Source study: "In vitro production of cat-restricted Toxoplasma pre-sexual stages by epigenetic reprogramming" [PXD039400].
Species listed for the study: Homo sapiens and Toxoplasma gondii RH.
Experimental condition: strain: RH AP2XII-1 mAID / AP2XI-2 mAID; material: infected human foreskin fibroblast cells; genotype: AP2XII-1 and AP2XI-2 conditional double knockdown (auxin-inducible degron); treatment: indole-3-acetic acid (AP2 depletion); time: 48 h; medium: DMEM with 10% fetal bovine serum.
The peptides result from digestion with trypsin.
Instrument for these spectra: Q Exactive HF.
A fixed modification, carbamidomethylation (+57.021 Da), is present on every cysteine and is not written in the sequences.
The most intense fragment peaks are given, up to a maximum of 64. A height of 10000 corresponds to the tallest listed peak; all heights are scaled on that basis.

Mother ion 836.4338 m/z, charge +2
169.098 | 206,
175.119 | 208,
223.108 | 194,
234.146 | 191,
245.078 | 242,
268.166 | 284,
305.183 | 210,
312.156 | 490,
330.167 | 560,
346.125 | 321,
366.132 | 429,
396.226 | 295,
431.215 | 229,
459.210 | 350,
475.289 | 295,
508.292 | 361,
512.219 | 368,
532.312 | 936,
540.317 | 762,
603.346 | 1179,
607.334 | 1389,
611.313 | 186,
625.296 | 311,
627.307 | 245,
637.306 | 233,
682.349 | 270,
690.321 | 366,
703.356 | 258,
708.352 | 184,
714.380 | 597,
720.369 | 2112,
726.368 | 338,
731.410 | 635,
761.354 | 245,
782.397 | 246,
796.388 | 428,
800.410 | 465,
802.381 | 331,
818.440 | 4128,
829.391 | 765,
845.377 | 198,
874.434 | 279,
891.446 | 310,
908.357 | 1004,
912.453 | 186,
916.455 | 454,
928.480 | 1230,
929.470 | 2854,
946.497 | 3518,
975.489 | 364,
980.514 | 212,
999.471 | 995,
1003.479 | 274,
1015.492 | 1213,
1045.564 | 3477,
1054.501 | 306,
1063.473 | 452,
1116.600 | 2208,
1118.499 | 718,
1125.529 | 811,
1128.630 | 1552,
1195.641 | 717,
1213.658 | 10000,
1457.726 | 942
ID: LTDEPAVQSQAGGLASK
Posterior probability: 0.99
Next best: n/a
Modified residues: none; Formula: C70H118N20O27; Calculated mass: 1670.8475 Da; Share of listed intensity explained: 72%; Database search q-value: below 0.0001; Source protein: Putative Ras-related protein Rab-5C (BN1205_070135, A0A125YVT5); Location: 219-235; Stretches of unproven order: L1-T2, G13-L14, S16-K17
Fragment matches:
internal PA	169.098
y(2)	234.146
internal DE	245.078
internal PAV	268.166
y(3)	305.183
b(3)-H2O	312.156
b(3)	330.167
internal TDE	346.125
internal PAVQ	396.226
a(4)	431.215
b(4)	459.210
y(5)	475.289
y(6)	532.312
y(7)	603.346
y(13) 2+	607.334
internal PAVQSQ	611.313
b(7)-H2O	708.352
y(8)-NH3	714.380
y(15)-H2O 2+	720.369
b(7)	726.368
y(8)	731.410
y(9)	818.440
y(10)-H2O	928.480
y(10)-NH3	929.470
y(10)	946.497
y(11)	1045.564
y(12)	1116.600
y(13)-H2O	1195.641
y(13)	1213.658
y(15)	1457.726